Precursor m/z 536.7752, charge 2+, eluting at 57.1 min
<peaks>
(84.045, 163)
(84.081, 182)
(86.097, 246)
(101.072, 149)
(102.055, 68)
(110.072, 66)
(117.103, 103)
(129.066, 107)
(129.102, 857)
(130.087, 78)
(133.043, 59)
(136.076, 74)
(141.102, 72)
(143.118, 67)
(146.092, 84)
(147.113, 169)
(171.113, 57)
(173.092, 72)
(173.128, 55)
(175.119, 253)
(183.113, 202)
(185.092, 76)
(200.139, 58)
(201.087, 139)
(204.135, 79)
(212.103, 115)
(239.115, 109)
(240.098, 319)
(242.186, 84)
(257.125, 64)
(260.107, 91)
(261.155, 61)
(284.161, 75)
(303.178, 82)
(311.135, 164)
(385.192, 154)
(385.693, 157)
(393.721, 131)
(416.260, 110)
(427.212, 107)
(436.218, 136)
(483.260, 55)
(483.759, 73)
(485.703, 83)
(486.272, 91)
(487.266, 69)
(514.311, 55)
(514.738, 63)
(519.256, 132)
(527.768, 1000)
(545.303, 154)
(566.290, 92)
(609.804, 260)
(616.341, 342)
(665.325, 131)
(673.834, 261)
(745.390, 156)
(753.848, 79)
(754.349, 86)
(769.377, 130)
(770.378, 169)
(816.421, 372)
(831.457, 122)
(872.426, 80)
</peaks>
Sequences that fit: {"QQAEAELQR": "99%"}
Monoisotopic mass: 1071.5309 Da
Precursor error: +4.6 ppm
Explained intensity: 39%
Bonds covered: 7 of 8
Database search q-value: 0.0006
Precursor neutral mass: 1071.536 Da
Residues whose order the peaks leave open: none
Fragment matches: E-H2O immonium at 84.045, L/I immonium at 86.097, a1 at 101.072, E immonium at 102.055, y1 at 175.119, b2-H2O at 239.115, b2-NH3 at 240.098, b2 at 257.125, y2 at 303.178, b3-NH3 at 311.135, y3 at 416.260, prec-H2O(2+) at 527.768, y4 at 545.303, y5 at 616.341, y6 at 745.390, y7 at 816.421

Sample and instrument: Conditions of this sample: organism: Synechococcus; treatment: cyanophage infection. Enzyme used for proteolysis: trypsin. MS/MS on Q Exactive, fragmentation by HCD.